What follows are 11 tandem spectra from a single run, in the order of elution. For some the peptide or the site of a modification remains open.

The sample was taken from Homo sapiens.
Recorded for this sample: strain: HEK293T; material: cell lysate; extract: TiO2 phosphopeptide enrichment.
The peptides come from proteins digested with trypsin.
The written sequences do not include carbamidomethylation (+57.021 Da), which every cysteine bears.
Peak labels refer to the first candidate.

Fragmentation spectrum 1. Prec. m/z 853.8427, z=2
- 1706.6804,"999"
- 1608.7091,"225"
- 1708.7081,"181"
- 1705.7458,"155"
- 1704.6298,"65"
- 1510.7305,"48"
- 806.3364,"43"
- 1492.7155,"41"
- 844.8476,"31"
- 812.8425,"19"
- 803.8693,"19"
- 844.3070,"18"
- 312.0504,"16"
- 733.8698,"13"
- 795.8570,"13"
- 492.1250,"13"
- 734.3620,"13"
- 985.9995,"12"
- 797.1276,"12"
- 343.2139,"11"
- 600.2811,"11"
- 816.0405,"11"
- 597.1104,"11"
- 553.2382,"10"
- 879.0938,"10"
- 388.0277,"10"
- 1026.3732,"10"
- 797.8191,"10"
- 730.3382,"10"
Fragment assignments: 1706.6804 prec; 844.8476 prec-H2O 2+; 343.2139 y3; 1026.3732 y8; 730.3382 y6
Match: RKTS[+79.9663]QS[+79.9663]EEEEAPR
Confidence: tentative
Not ruled out: RKT[+79.9663]SQS[+79.9663]EEEEAPR, doubtful

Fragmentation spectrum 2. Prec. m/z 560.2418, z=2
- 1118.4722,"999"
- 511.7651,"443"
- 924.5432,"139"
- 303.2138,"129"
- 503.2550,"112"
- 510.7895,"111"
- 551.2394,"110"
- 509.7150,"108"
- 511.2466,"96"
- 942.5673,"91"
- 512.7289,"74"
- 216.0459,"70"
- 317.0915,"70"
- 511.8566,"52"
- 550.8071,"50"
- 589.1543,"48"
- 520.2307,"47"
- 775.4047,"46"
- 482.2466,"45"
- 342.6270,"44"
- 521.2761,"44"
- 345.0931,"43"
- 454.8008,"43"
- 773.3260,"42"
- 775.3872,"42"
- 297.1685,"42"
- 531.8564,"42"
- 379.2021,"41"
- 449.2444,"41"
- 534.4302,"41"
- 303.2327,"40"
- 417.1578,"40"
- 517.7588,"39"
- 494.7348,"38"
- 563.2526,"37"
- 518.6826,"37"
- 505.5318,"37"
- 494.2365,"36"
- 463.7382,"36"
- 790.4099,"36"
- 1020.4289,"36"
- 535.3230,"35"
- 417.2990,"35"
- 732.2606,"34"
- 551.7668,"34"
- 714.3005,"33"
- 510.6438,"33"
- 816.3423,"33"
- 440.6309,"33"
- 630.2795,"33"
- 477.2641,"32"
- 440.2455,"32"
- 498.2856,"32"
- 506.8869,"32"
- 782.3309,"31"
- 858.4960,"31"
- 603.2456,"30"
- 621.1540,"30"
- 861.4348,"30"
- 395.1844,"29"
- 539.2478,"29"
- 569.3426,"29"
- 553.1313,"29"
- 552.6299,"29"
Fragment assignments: 303.2138 y2; 551.2394 prec-H2O 2+; 509.7150 y7 2+; 511.2466 prec-H3PO4 2+; 317.0915 a2; 589.1543 b4; 775.3872 y6; 379.2021 y6-H2O 2+
Match: TY[+79.9663]EDIDKR
Confidence: fairly confident
Chemical formula: C44H71N12O20P

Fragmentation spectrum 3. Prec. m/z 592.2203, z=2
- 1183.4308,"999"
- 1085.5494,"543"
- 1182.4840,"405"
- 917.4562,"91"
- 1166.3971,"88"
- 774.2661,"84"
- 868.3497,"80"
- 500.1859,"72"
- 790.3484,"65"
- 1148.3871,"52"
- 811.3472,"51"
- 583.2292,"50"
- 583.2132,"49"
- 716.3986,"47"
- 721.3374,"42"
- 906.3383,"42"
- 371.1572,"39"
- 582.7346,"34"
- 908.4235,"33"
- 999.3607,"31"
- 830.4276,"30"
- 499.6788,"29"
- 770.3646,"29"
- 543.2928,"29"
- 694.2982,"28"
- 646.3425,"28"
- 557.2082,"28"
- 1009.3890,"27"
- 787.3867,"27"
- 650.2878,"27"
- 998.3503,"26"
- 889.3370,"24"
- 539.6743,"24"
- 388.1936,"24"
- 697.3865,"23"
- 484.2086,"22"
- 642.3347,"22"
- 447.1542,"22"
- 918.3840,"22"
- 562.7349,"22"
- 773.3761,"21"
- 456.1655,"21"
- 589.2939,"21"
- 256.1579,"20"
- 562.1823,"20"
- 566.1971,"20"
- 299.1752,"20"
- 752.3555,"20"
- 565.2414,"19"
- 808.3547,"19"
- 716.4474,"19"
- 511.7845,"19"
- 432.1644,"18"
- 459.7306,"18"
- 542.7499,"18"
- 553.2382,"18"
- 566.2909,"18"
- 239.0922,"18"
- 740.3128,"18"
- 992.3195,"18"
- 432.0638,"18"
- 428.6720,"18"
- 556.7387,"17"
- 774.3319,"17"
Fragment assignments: 1183.4308 prec; 774.2661 y4; 583.2132 prec-H2O 2+; 999.3607 y6 M+1; 499.6788 y6 2+; 998.3503 y6; 456.1655 y5 2+
Match: ANSHY[+79.9663]LY[+79.9663]R
Confidence: fairly confident
Chemical formula: C46H68N14O19P2
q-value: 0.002

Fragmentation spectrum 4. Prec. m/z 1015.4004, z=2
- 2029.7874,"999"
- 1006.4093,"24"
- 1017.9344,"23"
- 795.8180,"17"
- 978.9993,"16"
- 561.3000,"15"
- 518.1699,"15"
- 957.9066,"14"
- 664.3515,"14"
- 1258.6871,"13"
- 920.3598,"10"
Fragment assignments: 2029.7874 prec; 1006.4093 prec-H2O 2+; 561.3000 y5; 518.1699 b4
Match: MPCESS[+79.9663]PPESADTPTSTR
Confidence: doubtful
Not ruled out: MPCESSPPESADT[+79.9663]PTSTR, doubtful; MPCESSPPES[+79.9663]ADTPTSTR, doubtful; MPCES[+79.9663]SPPESADTPTSTR, doubtful

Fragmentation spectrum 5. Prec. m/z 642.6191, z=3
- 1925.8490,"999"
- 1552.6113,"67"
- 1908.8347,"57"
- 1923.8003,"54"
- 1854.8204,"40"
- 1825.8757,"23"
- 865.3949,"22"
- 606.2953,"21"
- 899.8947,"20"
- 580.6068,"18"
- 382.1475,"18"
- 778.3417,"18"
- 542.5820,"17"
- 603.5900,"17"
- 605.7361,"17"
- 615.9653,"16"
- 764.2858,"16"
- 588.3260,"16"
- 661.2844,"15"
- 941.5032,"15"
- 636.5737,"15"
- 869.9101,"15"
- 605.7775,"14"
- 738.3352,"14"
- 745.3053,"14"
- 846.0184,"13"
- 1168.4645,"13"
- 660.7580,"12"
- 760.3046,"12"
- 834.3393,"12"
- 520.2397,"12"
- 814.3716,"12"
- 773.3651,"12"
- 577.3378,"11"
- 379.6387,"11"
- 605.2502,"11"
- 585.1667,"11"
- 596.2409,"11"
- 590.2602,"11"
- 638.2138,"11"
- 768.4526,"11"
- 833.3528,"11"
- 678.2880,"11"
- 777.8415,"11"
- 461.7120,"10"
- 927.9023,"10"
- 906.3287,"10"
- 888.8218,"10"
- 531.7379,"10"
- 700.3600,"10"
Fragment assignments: 1925.8490 prec; 1552.6113 b13; 1854.8204 y15; 865.3949 b8; 606.2953 b6; 778.3417 y12 2+ M+1; 588.3260 y5; 660.7580 b11-H2O 2+; 605.2502 b10 2+; 596.2409 b10-H2O 2+; 833.3528 b14 2+; 777.8415 y12 2+; 927.9023 y15 2+; 700.3600 y6-NH3
Match: AGDKPHMQTY[+79.9663]EVDLNK
Confidence: fairly confident
Chemical formula: C79H125N22O30PS

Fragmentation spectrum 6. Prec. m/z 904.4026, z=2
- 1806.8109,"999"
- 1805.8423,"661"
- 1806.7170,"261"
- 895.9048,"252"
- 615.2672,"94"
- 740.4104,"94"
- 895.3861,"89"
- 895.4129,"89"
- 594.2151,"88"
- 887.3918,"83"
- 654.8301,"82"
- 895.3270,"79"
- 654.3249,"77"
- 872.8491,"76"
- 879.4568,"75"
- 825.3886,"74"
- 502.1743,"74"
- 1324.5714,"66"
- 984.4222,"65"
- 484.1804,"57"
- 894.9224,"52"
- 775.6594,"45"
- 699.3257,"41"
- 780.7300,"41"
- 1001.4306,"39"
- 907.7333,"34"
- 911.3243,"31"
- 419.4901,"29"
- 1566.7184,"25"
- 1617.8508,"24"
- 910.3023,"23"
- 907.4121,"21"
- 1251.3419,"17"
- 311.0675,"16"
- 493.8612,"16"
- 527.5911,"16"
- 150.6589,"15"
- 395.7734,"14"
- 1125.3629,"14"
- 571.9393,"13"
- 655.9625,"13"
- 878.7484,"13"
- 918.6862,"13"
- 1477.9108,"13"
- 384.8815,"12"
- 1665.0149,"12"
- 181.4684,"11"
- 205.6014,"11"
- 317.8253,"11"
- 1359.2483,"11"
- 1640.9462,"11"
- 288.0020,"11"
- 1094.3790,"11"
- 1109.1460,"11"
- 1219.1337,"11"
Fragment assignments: 895.9048 prec-NH3 2+; 615.2672 b5; 895.3861 prec-H2O 2+; 825.3886 b7; 502.1743 b4
Match: EQEDLPLY[+79.9663]QHQATR
Confidence: tentative
Not ruled out: EQEDLPLYQHQAT[+79.9663]R, doubtful

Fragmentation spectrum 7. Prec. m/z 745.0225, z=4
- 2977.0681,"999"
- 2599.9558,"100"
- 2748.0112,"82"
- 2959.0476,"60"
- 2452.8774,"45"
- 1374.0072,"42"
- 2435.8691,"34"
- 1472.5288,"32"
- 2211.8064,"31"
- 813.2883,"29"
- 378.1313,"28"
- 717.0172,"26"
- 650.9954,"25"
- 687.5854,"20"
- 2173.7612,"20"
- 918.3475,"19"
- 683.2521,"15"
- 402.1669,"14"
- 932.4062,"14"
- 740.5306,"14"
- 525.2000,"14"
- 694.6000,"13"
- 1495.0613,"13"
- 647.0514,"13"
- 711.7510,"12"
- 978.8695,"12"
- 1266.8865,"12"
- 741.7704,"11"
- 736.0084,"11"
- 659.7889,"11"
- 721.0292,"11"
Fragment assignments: 2977.0681 prec; 2599.9558 y18; 2452.8774 y17; 1374.0072 y19 2+; 2435.8691 y17-NH3; 378.1313 b3; 918.3475 y6; 402.1669 y5 2+; 740.5306 prec-H2O 4+; 525.2000 b4
Match: DDFFY[+79.9663]EDRNHDDWSHDY[+79.9663]DNRR
Confidence: leaning
Not ruled out: DDFFYEDRNHDDWS[+79.9663]HDY[+79.9663]DNRR, doubtful

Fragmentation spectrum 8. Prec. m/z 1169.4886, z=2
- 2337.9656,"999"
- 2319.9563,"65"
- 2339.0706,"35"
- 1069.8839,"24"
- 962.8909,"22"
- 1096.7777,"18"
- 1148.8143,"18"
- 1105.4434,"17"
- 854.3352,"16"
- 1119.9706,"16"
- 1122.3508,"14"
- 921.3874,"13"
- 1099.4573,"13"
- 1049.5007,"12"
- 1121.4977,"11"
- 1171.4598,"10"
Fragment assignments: 2337.9656 prec; 1105.4434 y9; 921.3874 b8
Match: DTTVISHS[+79.9663]PNTSY[+79.9663]DTALEAR
Confidence: doubtful
Not ruled out: DTTVISHS[+79.9663]PNTSYDT[+79.9663]ALEAR, doubtful; DTTVIS[+79.9663]HSPNTSY[+79.9663]DTALEAR, doubtful; DTTVISHS[+79.9663]PNTS[+79.9663]YDTALEAR, doubtful

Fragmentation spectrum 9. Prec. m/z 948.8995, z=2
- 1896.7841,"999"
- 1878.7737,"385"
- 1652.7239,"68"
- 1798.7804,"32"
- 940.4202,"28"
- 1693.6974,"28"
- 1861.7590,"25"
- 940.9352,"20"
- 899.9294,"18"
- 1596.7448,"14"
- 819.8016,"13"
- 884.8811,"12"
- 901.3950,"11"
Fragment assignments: 1896.7841 prec; 1652.7239 y12
Match: EDPNRLY[+79.9663]Y[+79.9663]EPAELK
Confidence: tentative

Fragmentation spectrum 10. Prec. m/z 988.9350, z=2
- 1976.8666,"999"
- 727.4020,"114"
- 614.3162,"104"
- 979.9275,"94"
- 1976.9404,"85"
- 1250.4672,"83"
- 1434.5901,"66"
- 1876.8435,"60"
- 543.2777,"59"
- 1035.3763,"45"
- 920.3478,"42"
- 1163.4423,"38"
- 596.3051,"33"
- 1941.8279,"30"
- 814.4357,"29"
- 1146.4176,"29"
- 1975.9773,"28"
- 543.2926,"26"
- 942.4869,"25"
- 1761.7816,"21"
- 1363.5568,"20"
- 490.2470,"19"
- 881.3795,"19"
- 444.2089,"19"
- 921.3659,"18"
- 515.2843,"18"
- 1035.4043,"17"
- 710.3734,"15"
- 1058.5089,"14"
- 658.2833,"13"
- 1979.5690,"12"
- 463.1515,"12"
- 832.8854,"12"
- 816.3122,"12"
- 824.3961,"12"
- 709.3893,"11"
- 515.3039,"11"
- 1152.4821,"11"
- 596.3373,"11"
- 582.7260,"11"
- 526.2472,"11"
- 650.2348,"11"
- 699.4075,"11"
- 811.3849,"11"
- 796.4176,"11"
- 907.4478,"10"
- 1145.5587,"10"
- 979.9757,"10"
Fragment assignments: 1976.8666 prec; 727.4020 b7; 614.3162 b6; 979.9275 prec-H2O 2+; 1250.4672 y10; 1434.5901 y12; 543.2777 b5; 1035.3763 y8; 920.3478 y7; 1163.4423 y9; 596.3051 b6-H2O; 814.4357 b8; 1146.4176 y9-NH3; 942.4869 b9; 1761.7816 y15; 1363.5568 y11; 881.3795 y15 2+; 444.2089 b4; 515.2843 a5; 710.3734 b7-NH3; 709.3893 b7-H2O; 526.2472 b5-NH3; 699.4075 a7; 796.4176 b8-H2O
Match: SQIDVALSQDSTY[+79.9663]QGER
Confidence: fairly confident
Chemical formula: C78H126N23O35P
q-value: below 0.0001

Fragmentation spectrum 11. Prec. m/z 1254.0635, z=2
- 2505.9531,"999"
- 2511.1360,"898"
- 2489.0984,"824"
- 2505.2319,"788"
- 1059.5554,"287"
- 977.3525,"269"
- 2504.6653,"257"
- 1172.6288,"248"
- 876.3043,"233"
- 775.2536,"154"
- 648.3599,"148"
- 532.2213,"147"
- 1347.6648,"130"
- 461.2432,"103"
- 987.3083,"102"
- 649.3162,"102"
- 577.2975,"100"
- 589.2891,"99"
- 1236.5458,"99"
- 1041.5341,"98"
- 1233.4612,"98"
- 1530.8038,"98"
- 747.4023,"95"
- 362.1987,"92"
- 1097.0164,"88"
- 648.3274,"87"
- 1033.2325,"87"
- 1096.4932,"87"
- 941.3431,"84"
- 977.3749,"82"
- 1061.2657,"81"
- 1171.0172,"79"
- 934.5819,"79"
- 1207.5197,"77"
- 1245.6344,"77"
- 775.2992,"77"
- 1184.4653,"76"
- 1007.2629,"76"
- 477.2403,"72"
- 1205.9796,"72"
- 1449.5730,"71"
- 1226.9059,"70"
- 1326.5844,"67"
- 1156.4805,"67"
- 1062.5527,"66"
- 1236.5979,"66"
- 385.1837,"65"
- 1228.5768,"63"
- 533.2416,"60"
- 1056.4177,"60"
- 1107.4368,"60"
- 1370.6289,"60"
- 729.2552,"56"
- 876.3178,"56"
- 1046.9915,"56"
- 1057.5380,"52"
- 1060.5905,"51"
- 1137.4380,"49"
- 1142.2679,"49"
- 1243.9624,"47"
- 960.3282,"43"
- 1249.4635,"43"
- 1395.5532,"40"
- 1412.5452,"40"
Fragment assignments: 1059.5554 y10; 977.3525 b8; 1172.6288 y11; 876.3043 b7; 775.2536 b6; 532.2213 b5; 577.2975 y5; 1041.5341 y10-H2O; 1530.8038 y15; 747.4023 y7; 362.1987 y3; 648.3274 y6; 1096.4932 y20 2+
Match: ESVTDY[+79.9663]TTPSSSLPNTVATNNTK
Confidence: confident
Chemical formula: C101H164N27O45P
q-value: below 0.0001